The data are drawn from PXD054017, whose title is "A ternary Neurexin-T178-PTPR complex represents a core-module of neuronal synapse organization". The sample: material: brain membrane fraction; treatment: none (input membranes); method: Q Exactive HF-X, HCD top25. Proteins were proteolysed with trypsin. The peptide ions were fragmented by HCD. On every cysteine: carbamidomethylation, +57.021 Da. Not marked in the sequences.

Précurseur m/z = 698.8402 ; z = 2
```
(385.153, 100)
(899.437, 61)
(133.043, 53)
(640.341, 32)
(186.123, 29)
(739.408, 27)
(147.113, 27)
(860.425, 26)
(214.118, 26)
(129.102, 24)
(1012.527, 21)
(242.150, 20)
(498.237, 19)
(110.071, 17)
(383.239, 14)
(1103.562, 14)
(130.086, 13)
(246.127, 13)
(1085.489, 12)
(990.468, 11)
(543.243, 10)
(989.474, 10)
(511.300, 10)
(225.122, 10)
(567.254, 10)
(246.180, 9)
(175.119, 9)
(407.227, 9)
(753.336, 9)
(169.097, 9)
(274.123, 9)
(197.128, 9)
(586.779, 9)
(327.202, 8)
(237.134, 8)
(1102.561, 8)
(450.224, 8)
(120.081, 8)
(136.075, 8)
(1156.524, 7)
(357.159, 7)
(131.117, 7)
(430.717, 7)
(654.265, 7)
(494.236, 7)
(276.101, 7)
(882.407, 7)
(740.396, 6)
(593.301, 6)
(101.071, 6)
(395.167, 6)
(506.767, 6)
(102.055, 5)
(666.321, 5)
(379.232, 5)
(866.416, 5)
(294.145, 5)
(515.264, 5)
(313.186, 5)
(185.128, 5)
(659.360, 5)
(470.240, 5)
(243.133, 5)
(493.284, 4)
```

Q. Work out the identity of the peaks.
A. y1 +K (147.113), y2 +V (246.180), y3 +H (383.239), y4 +Q (511.300), y5 +E (640.341), y6 +V (739.408), y7 +C (899.437), y7²⁺ (450.224), y8 +L (1012.527), y8²⁺ (506.767), y9²⁺ +C (586.779), b2 +(pyro)-QL (225.122), b3 +C (385.153), b4 +L (498.237), y1-H2O (129.102), y1-NH3 (130.086), y4-H2O (493.284), y7-NH3 (882.407), b9-H2O²⁺ (567.254), a2 (197.128), a3 (357.159), a4 (470.240), int HV (237.134), int LC-CO (246.127), int LC (274.123), int EQH (395.167), int VEQH (494.236), immonium Q (101.071), immonium E (102.055), immonium H (110.071), immonium C(cam) (133.043)

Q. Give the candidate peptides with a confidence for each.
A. (pyro)-QLCLCVEQHVK, 0.99

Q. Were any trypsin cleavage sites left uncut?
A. The peptide contains none.

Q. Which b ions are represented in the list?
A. b2, b3 and b4.

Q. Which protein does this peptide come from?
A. Microtubule-actin cross-linking factor 1, isoforms 1/2/3/4 (Macf1, Q9QXZ0, Mus musculus), residues 773 to 783.